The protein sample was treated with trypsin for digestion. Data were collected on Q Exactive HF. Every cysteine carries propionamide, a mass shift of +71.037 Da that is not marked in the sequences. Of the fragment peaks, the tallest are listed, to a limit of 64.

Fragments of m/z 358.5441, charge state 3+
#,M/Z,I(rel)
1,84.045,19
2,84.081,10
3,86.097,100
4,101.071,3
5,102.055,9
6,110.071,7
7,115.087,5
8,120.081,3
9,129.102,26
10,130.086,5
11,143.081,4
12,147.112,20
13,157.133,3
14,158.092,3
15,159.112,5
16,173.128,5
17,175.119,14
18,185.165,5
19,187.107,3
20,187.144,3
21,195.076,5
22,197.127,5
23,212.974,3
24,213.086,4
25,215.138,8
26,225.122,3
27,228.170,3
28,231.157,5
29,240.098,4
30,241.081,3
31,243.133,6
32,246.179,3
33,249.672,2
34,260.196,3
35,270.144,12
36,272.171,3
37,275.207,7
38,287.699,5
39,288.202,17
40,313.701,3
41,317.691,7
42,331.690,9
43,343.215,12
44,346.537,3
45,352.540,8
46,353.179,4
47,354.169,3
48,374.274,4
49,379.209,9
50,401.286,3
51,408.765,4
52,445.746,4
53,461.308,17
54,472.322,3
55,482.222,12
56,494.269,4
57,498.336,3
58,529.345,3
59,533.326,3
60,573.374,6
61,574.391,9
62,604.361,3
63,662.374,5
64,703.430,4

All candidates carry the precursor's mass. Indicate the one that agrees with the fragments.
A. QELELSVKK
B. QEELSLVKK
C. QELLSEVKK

Option A: QELELSVKK. Ion matches (b and y): 9 for A, 6 for B and 5 for C.

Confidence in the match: 99%
Peak labels:
147.112 y1
275.207 y2
374.274 y3
461.308 y4
231.157 y4^2+
574.391 y5
287.699 y5^2+
703.430 y6
408.765 y7^2+
129.102 y1-H2O
130.086 y1-NH3
343.215 y6-H2O^2+
240.098 b2-H2O
241.081 b2-NH3
353.179 b3-H2O
354.169 b3-NH3
482.222 b4-H2O
101.071 a1
352.540 parent-H2O^3+
159.112 internal SV-CO
187.107 internal SV
215.138 internal EL-CO
225.122 internal EL-H2O
228.170 internal VK
243.133 internal EL
84.045 immonium E-H2O
84.081 immonium K-NH3
86.097 immonium L/I
102.055 immonium E